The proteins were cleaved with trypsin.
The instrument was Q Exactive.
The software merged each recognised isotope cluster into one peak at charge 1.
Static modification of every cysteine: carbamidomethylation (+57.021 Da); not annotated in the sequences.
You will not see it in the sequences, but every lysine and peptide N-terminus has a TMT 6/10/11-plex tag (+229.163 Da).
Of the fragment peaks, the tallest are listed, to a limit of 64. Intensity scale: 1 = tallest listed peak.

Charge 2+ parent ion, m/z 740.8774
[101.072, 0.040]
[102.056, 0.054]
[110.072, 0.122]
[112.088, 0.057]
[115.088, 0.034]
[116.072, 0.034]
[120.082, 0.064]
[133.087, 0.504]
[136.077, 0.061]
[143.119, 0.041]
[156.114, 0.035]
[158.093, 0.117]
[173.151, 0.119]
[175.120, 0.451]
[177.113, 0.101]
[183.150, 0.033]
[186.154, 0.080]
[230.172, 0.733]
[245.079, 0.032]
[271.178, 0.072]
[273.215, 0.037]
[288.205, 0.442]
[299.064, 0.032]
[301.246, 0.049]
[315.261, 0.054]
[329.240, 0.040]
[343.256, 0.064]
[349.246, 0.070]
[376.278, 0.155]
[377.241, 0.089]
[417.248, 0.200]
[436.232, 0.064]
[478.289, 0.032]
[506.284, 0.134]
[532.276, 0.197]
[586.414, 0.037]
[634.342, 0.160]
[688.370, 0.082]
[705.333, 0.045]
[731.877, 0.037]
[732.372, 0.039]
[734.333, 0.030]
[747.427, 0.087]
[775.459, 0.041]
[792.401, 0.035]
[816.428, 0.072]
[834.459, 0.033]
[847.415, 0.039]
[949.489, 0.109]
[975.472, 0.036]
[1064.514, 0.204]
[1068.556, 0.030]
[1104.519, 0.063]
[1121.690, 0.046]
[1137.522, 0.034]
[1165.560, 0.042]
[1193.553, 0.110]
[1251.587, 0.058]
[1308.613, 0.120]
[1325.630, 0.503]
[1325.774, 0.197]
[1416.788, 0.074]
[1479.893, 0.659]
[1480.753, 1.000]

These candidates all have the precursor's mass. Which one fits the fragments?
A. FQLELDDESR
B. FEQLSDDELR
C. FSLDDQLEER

B
Counting the matched b and y ions gives 5 for A, 16 for B and 3 for C.

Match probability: 99%
Peak labels:
  101.072 imm(Q)
  102.056 imm(E)
  112.088 imm(R-NH3)
  120.082 imm(F)
  158.093 y1-NH3
  175.120 y1
  230.172 intact tag
  271.178 y2-NH3
  288.205 y2
  349.246 a1
  377.241 b1
  417.248 y3
  478.289 a2
  506.284 b2
  532.276 y4
  634.342 b3
  731.877 precursor-H2O²⁺
  732.372 precursor-NH3²⁺
  734.333 y6
  747.427 b4
  834.459 b5
  847.415 y7
  949.489 b6
  975.472 y8
  1064.514 b7
  1104.519 y9
  1165.560 a8
  1193.553 b8
  1480.753 precursor